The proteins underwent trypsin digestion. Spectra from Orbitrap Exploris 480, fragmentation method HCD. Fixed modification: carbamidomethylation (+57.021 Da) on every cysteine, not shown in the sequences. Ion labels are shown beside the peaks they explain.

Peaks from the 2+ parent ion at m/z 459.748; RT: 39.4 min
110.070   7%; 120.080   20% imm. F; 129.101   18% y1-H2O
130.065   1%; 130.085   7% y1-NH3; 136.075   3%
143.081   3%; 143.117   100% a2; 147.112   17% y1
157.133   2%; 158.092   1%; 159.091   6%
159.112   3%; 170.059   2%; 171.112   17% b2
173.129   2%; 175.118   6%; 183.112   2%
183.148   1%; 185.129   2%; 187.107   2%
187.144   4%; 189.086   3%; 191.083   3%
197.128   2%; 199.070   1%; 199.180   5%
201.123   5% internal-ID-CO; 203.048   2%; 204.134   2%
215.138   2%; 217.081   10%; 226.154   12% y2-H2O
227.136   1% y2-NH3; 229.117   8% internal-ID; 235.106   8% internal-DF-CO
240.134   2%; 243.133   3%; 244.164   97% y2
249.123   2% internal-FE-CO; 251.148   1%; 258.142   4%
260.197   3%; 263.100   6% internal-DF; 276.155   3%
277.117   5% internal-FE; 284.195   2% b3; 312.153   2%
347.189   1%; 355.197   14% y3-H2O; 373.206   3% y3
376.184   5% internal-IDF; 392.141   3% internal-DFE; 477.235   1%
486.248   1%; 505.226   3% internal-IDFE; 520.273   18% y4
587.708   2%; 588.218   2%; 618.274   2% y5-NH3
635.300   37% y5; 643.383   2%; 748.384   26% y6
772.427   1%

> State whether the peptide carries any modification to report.
No modification to report.

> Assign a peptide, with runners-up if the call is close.
GLIDFEPK
Estimated confidence: secure, 99%